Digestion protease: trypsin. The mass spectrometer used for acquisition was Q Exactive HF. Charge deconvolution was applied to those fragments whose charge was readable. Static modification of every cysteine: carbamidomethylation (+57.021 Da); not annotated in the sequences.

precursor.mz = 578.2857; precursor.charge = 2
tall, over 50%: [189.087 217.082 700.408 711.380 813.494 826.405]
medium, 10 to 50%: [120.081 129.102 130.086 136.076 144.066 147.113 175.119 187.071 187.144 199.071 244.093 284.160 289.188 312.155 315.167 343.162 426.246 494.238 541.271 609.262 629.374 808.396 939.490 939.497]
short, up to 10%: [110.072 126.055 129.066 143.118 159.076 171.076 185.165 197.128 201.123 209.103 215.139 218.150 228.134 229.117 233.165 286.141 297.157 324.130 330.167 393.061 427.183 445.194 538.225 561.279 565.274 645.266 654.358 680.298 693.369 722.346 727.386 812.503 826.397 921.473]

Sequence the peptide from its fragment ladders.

Precursor (2+) at m/z 578.2857: neutral mass 1154.557 Da.

The y ladder begins at 19.018 (water plus a proton) and is read from the C-terminus:
y1 147.113: +128.095 = K
y2 218.150: +71.037 = A
y3 289.188: +71.038 = A
y4 426.246: +137.058 = H
y5 541.271: +115.025 = D
y6 654.358: +113.087 = L/I
y7 711.380: +57.022 = G
y8 826.405: +115.025 = D
y9 939.490: +113.085 = L/I
What is left from the last y ion to MH+: 216.07 = a gap consistent with D + T, or E + S

b ions in order from the N-terminus, measured from a proton (1.007):
b2 217.082: +216.075 = a gap consistent with D + T, or E + S
b3 330.167: +113.085 = L/I
b4 445.194: +115.027 = D

Partial sequence: <216.075>LDGLDHAAK. Mass does not tell L from I, so L stands for either.

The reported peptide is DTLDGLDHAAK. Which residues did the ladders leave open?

The gap of 216.075 is DT, calculated 216.075.
The whole peptide comes to 1154.557 Da, against 1154.557 measured.

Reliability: very strong, 99%
Peaks accounted for: [(147.113, "y1"), (218.150, "y2"), (289.188, "y3"), (426.246, "y4"), (541.271, "y5"), (654.358, "y6"), (711.380, "y7"), (826.405, "y8"), (939.490, "y9"), (217.082, "b2"), (330.167, "b3"), (445.194, "b4"), (129.102, "y1-18"), (130.086, "y1-17"), (201.123, "y2-17"), (693.369, "y7-18"), (808.396, "y8-18"), (921.473, "y9-18"), (199.071, "b2-18"), (312.155, "b3-18"), (427.183, "b4-18"), (189.087, "a2"), (187.144, "TL-28 internal"), (197.128, "TL-18 internal"), (209.103, "HA internal"), (215.139, "TL internal"), (229.117, "LD internal"), (286.141, "LDG internal"), (324.130, "DHA internal"), (110.072, "imm. H")]